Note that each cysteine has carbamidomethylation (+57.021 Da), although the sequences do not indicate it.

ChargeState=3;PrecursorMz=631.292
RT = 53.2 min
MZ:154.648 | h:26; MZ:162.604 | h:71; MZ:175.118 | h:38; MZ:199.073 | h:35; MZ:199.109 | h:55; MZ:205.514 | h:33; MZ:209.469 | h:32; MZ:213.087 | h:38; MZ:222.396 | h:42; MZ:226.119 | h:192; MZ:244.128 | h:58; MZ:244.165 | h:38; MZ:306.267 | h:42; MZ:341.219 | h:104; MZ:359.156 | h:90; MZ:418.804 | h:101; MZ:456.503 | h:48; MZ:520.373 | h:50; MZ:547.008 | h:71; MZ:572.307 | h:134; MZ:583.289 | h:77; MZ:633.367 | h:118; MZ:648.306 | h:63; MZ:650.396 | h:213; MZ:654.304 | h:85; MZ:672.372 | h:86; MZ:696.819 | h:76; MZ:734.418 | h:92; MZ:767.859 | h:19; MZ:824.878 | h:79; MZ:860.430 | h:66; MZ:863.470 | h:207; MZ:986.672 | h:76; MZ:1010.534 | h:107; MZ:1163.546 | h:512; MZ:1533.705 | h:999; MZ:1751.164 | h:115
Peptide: DKDPECHFETPYVVR (prob. 0.99)
Share of listed intensity explained: 49%
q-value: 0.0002
Order taken from the database: D1-K2, P4-E5, C6-H7, P11-V14
Explained peaks: {"1533.705": "y12", "863.470": "y7", "226.119": "b2-H2O", "633.367": "y5", "1010.534": "y8", "734.418": "y6", "359.156": "b3", "654.304": "y10^2+", "824.878": "y13^2+", "244.128": "b2", "213.087": "internal DP", "175.118": "y1"}

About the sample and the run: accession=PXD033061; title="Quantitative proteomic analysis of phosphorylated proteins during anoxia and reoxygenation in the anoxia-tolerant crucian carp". Sample organism: Carassius carassius. The sample: material: brain; extract: phosphopeptides (TiO2 enrichment). Enzyme used for proteolysis: trypsin. The data come from Q Exactive.